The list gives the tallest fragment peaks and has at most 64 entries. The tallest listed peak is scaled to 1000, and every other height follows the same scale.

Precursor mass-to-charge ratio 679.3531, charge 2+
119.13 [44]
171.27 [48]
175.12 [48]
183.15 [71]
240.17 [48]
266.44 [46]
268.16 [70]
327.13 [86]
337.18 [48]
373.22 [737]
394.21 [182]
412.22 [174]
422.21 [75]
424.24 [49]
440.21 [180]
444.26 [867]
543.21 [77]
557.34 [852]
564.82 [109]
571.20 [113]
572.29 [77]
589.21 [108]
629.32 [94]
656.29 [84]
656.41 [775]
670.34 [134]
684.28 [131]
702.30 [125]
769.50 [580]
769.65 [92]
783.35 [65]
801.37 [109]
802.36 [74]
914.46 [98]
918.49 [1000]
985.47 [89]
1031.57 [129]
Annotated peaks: 175.12 is y1 +R, 373.22 is y3 +PT, 444.26 is y4 +A, 557.34 is y5 +L, 656.41 is y6 +V, 769.50 is y7 +L, 918.49 is y8 +C(mmts), 1031.57 is y9 +I, 564.82 is y10 2+ +P, 327.13 is b4, 440.21 is b5 +I, 589.21 is b6 +C(mmts), 702.30 is b7 +L, 801.37 is b8 +V, 914.46 is b9 +L, 985.47 is b10 +A, 422.21 is b5-H2O, 571.20 is b6-H2O, 684.28 is b7-H2O, 783.35 is b8-H2O, 412.22 is a5, 670.34 is parent-H2O 2+, 268.16 is internal GPI, 572.29 is internal PIC(mmts)LV
Best match: GDGPIC(mmts)LVLAPTR (confidence 99%)
Chemical formula: C58H100N16O17S2
Monoisotopic mass: 1356.6894 Da
Mass error: +1.7 ppm
Explained intensity: 88%
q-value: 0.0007
Order not shown by the fragments: G1-G3, P11-T12

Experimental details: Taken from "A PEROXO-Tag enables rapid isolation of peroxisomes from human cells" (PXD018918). The sample under study is from Homo sapiens. The proteins had been digested by trypsin. Instrument used: Q Exactive HF-X.